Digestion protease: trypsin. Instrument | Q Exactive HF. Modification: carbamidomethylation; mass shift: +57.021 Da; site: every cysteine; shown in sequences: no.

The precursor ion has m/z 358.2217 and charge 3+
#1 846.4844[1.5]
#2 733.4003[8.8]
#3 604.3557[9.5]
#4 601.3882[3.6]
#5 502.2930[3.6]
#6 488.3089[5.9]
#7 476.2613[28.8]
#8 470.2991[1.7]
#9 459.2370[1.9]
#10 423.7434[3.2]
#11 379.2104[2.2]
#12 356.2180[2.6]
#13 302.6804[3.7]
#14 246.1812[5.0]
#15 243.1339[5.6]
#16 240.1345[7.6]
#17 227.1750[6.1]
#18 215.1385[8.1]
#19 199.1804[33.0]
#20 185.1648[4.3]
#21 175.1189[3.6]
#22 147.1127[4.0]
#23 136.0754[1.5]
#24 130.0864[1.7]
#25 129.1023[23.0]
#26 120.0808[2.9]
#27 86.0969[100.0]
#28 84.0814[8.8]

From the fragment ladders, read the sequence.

In neutral form, the 3+ precursor at m/z 358.2217 has a mass of 1071.643 Da.

The y ions, taken from the C-terminus, build up from water plus a proton (19.018):
y1 175.1189: +156.1011 = R
y3 379.2104: +204.0915 = possibly F + G (order not shown)
y4 476.2613: +97.0509 = P
y5 604.3557: +128.0944 = K
y6 733.4003: +129.0446 = E
y7 846.4844: +113.0841 = L/I
Intact peptide (MH+) less the final y ion: 226.17 = a mass that would fit L/I + L/I

From these steps alone: <226.17>LEKP<204.0915>R. Mass does not tell L from I, so L stands for either.

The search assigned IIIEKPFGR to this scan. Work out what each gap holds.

II accounts for the 226.17 gap (calc. 226.168).
FG accounts for the 204.0915 gap (calc. 204.090).
Its calculated mass is 1071.644 Da, and the precursor gives 1071.643.

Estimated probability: 0.99
Peak annotations: imm. L/I 86.0969; a2 199.1804; y4 476.2613; y5 604.3557; imm. K-NH3 84.0814; y6 733.4003; internal IE-CO 215.1385; b2 227.1750; internal IE 243.1339; y5²⁺ 302.6804; y1 175.1189; y7²⁺ 423.7434; imm. F 120.0808; internal IIE 356.2180; y3 379.2104; y4-NH3 459.2370; y7 846.4844